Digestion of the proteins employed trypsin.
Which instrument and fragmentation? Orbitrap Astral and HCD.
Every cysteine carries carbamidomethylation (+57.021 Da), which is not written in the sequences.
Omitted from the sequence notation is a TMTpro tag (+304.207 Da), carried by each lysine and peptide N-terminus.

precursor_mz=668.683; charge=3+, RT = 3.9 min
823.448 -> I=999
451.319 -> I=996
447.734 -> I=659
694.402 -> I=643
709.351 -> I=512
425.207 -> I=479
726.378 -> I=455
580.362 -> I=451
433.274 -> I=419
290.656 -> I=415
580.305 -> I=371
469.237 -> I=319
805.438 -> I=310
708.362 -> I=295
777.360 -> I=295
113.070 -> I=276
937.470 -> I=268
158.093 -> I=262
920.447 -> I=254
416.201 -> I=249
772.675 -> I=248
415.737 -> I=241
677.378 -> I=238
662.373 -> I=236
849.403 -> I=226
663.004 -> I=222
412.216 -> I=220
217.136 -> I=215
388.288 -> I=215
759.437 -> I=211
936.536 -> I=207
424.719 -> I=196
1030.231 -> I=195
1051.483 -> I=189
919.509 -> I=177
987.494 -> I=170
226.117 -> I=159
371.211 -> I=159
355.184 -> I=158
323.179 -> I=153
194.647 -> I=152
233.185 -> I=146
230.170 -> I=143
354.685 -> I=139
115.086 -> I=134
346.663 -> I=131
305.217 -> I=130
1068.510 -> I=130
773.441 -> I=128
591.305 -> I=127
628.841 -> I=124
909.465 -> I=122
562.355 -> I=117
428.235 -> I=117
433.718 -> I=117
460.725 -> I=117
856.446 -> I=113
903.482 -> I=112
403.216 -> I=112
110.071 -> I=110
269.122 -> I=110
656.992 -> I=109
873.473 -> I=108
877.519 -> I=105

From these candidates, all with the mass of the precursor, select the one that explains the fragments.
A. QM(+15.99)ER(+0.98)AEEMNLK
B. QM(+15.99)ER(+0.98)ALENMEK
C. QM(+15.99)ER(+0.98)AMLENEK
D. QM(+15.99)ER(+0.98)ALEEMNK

Result: C, QM(+15.99)ER(+0.98)AMLENEK. Matching b and y ions: 8 for A, 9 for B, 14 for C and 8 for D.

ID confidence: very likely, 90%
Identified fragments: 451.319: y1; 580.362: y2; 694.402: y3; 823.448: y4; 936.536: y5; 433.274: b1; 580.305: b2; 709.351: b3; 433.718: b4^2+; 937.470: b5; 469.237: b5^2+; 1068.510: b6; 591.305: b7^2+; 777.360: b10^2+; 562.355: y2-H2O; 677.378: y3-NH3; 805.438: y4-H2O; 403.216: y4-H2O^2+; 919.509: y5-NH3; 849.403: b4-NH3; 424.719: b4-H2O^2+; 425.207: b4-NH3^2+; 873.473: b5-CH4SO; 920.447: b5-NH3; 460.725: b5-NH3^2+; 1051.483: b6-NH3; 663.004: parent-NH3^3+